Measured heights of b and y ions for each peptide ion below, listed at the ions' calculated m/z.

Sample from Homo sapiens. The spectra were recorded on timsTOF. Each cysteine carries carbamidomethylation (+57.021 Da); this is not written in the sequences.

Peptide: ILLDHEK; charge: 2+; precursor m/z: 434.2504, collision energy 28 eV
(227.175, 21) [b_2],
(276.155, 17) [y_2],
(413.214, 56) [y_3],
(528.241, 33) [y_4],
(592.345, 18) [b_5],
(641.325, 100) [y_5],
(721.388, 10) [b_6],
(754.409, 29) [y_6]

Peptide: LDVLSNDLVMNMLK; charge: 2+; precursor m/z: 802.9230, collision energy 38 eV
(229.118, 43) [b_2],
(260.197, 49) [y_2],
(328.187, 87) [b_3],
(391.237, 36) [y_3],
(441.271, 12) [b_4],
(505.280, 85) [y_4],
(528.303, 35) [b_5],
(636.321, 100) [y_5],
(642.346, 18) [b_6],
(735.389, 26) [y_6],
(757.373, 22) [b_7],
(848.473, 36) [y_7],
(870.457, 41) [b_8],
(963.500, 31) [y_8],
(969.525, 43) [b_9],
(1077.543, 77) [y_9],
(1100.566, 24) [b_10],
(1164.575, 64) [y_10],
(1214.609, 14) [b_11],
(1277.659, 25) [y_11],
(1376.728, 29) [y_12]

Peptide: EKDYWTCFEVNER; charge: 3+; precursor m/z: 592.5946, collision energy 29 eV
(373.172, 30) [b_3],
(418.204, 42) [y_3],
(477.211, 83) [y_7++],
(517.273, 49) [y_4],
(527.735, 49) [y_8++],
(536.235, 56) [b_4],
(646.315, 52) [y_5],
(702.306, 45) [y_10++],
(722.314, 28) [b_5],
(793.384, 100) [y_6],
(823.362, 28) [b_6],
(953.415, 30) [y_7],
(983.393, 37) [b_7],
(1054.462, 13) [y_8],
(1130.461, 33) [b_8],
(1259.504, 23) [b_9]

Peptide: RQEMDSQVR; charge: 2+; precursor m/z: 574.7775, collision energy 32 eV
(274.187, 26) [y_2],
(414.210, 36) [b_3],
(489.278, 91) [y_4],
(545.250, 45) [b_4],
(604.305, 38) [y_5],
(660.277, 100) [b_5],
(735.345, 22) [y_6],
(747.309, 34) [b_6],
(864.388, 57) [y_7],
(875.368, 76) [b_7],
(974.436, 39) [b_8],
(992.447, 24) [y_8]

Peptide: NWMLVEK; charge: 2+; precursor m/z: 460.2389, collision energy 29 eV
(276.155, 30) [y_2],
(301.130, 18) [b_2],
(375.224, 30) [y_3],
(432.170, 4) [b_3],
(488.308, 38) [y_4],
(545.254, 14) [b_4],
(619.348, 100) [y_5],
(644.323, 6) [b_5],
(805.428, 29) [y_6]

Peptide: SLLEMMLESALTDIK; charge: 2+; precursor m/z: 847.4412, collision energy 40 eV
(201.123, 81) [b_2],
(260.197, 31) [y_2],
(314.207, 35) [b_3],
(375.224, 41) [y_3],
(443.250, 34) [b_4],
(476.271, 64) [y_4],
(574.291, 34) [b_5],
(589.356, 30) [y_5],
(660.393, 58) [y_6],
(705.331, 23) [b_6],
(747.425, 42) [y_7],
(876.467, 100) [y_8],
(989.551, 44) [y_9],
(1034.490, 20) [b_9],
(1120.592, 25) [y_10],
(1218.611, 24) [b_11],
(1251.632, 33) [y_11],
(1380.675, 20) [y_12],
(1547.770, 17) [b_14]

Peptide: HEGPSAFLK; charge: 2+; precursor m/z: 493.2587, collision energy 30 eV
(260.197, 26) [y_2],
(267.109, 20) [b_2],
(324.130, 54) [b_3],
(407.265, 53) [y_3],
(478.302, 21) [y_4],
(508.215, 33) [b_5],
(579.252, 19) [b_6],
(662.387, 17) [y_6],
(719.409, 91) [y_7],
(726.321, 100) [b_7],
(839.405, 40) [b_8],
(848.451, 19) [y_8]

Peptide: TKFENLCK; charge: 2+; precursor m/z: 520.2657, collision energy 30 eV
(230.150, 4) [b_2],
(307.143, 16) [y_2],
(377.218, 5) [b_3],
(420.228, 5) [y_3],
(506.261, 3) [b_4],
(534.270, 12) [y_4],
(620.304, 3) [b_5],
(663.313, 25) [y_5],
(733.388, 4) [b_6],
(810.381, 100) [y_6],
(893.419, 2) [b_7],
(938.476, 3) [y_7]

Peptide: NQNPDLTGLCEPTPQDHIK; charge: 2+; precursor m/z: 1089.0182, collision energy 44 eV
(569.231, 97) [b_5],
(682.315, 100) [b_6],
(783.363, 97) [b_7],
(935.495, 62) [y_8],
(953.469, 40) [b_9]